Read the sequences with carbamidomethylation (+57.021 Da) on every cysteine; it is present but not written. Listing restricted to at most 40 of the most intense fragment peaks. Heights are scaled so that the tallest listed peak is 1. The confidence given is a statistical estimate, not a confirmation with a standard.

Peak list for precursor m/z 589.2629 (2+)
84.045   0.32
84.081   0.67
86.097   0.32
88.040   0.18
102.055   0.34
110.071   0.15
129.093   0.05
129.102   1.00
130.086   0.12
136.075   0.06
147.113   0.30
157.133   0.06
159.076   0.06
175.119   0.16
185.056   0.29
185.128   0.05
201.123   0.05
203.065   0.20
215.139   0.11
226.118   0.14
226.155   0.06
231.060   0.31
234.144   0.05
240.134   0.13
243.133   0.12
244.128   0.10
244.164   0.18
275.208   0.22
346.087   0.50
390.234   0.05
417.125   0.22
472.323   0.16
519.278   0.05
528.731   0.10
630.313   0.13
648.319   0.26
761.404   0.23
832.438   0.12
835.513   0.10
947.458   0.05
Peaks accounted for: 147.11 y(1) +K, 275.21 y(2) +K, 390.23 y(3) +D, 519.28 y(4) +E, 648.32 y(5) +E, 761.40 y(6) +I, 832.44 y(7) +A, 947.46 y(8) +D, 231.06 b(2) +DD, 346.09 b(3) +D, 417.13 b(4) +A, 129.10 y(1)-H2O, 130.09 y(1)-NH3, 630.31 y(5)-H2O, 88.04 a(1), 203.07 a(2), 157.13 int(AI-CO), 185.13 int(AI), 215.14 int(IE-CO), 243.13 int(IE), 244.13 int(DK), 84.05 imm E-H2O, 84.08 imm K-NH3, 86.10 imm L/I, 102.06 imm E
Best candidate: DDDAIEEDKK
Confidence: 99%
Mods: none
Formula: C47H76N12O23
Theoretical neutral mass: 1176.5146 Da
Precursor error: -2.9 ppm
Protein's organism: Mytilus edulis
Measured neutral mass: 1176.511 Da

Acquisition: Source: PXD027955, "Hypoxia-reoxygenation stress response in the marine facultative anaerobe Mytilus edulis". The analysed material came from Mytilus edulis. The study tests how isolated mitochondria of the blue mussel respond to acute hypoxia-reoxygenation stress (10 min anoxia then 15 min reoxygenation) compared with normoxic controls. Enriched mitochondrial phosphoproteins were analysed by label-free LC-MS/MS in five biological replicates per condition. Sample details: material: digestive gland mitochondria; extract: phosphoprotein enrichment; treatment: hypoxia-reoxygenation (10 min anoxia, 15 min reoxygenation). The digesting enzyme was trypsin. The data come from Q Exactive.